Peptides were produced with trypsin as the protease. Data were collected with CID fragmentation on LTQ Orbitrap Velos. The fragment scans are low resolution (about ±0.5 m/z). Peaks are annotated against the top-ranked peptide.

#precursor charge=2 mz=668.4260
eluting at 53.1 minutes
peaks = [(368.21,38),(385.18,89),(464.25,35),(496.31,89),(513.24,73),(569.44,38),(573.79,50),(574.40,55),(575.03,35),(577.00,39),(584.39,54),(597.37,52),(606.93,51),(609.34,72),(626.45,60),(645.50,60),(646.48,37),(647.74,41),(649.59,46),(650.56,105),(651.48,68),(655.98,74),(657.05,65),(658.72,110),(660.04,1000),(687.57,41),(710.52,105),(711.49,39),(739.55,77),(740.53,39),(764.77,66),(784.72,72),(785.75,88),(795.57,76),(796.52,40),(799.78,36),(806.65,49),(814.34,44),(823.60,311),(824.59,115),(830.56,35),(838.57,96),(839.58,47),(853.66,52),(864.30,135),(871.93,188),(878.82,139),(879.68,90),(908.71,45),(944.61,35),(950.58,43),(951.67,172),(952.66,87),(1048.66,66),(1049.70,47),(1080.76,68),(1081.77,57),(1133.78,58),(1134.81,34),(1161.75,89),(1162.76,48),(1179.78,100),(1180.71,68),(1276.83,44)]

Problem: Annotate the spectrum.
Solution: b3-NH3 at 368.21; b3 at 385.18; y4-NH3 at 496.31; y4 at 513.24; a5 at 569.44; b5 at 597.37; y5-NH3 at 609.34; y5 at 626.45; b6 at 710.52; b6 M+1 at 711.49; y6 at 739.55; y6 M+1 at 740.53; a7 at 795.57; b7 at 823.60; b7 M+1 at 824.59; y7 at 838.57; y7 M+1 at 839.58; y8 at 951.67; y8 M+1 at 952.66; b9 at 1048.66; b9 M+1 at 1049.70; y9 at 1080.76; y9 M+1 at 1081.77; a10 at 1133.78; b10 at 1161.75; y10 at 1179.78; y10 M+1 at 1180.71

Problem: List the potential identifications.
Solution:
* RVEIVILPQLR [0.99]

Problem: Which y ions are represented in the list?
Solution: y4, y5, y6, y7, y8, y9 and y10.

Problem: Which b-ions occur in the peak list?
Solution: b3, b5, b6, b7, b9 and b10.

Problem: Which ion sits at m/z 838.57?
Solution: m/z 838.57: y7, the last 7 residues (VILPQLR), charge 1+.